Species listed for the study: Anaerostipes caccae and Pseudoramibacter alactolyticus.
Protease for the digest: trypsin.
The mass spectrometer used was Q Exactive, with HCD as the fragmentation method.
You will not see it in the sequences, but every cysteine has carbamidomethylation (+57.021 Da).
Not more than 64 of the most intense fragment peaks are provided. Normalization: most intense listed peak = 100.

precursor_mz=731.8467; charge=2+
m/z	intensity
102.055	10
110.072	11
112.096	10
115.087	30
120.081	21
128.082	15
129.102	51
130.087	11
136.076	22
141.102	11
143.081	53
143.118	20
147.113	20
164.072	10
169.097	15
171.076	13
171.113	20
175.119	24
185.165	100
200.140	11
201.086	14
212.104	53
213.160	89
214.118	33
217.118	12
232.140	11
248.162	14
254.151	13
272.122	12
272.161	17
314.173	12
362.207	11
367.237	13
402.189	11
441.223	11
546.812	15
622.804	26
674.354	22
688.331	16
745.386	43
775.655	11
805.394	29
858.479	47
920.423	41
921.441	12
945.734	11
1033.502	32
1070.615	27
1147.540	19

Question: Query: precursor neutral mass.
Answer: The expression (m/z − 1.00728) × 2 evaluates to 1461.679 Da.

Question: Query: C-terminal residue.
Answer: Lysine (K)

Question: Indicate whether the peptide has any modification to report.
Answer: Nope.

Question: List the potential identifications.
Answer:
1. MSPNIDTNDLNTK | 0.99

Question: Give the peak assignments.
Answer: 129.102 y1-18, 130.087 y1-17, 147.113 y1, 248.162 y2, 362.207 y3, 622.804 y11^2, 805.394 y7, 920.423 y8, 1033.502 y9, 1147.540 y10

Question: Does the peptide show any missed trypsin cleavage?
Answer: None present.

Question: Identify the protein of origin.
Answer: Translation initiation factor IF-3 (infC, B0MJJ8, Anaerostipes caccae), residues 85 to 97.

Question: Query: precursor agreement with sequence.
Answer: Error +1.3 ppm vs. calculated m/z 731.8458.

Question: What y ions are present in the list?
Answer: y1, y2, y3, y7, y8, y9, y10 and y11.